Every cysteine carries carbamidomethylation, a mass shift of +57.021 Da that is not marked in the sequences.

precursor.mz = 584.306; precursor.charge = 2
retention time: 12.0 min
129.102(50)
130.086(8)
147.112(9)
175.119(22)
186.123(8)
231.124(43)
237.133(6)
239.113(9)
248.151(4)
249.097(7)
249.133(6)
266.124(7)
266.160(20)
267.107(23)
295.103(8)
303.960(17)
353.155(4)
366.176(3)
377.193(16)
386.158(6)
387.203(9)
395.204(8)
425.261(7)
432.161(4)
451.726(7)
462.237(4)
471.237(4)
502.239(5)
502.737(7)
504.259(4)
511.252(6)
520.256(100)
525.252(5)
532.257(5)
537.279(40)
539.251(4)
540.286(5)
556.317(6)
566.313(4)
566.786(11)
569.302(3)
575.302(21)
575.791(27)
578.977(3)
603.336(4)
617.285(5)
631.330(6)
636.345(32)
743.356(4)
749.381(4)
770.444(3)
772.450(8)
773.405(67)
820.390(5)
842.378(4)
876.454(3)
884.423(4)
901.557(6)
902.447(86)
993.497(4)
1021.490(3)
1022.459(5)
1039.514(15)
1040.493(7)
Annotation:
520.256: y9++
902.447: y8
773.405: y7
537.279: y5
636.345: y6
575.791: precursor-NH3++
267.107: int HE
175.119: y1
575.302: precursor-H2O++
266.160: b2
377.193: b3-H2O
1039.514: y9
387.203: y7++
239.113: int HE-CO
395.204: b3
249.097: int HE-H2O
451.726: y8++
631.330: b5
511.252: y9-H2O++
249.133: b2-NH3
237.133: int HV
532.257: b4
993.497: b9
248.151: b2-H2O
603.336: a5
884.423: y8-H2O
366.176: int EHV
1021.490: y9-H2O
Interpretation: KHEHVGSFAR
Posterior probability: 99%
Mods: none
Formula: C51H78N18O14
Calculated monoisotopic mass: 1166.5945 Da
Cleavages seen: 6 of 9
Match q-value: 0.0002
Neutral mass: 1166.597 Da

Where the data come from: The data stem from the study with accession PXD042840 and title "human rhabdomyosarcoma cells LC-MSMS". The sample is from Homo sapiens. Experimental condition: run type: blank. Digested with trypsin. Data were collected with HCD fragmentation on Q Exactive HF.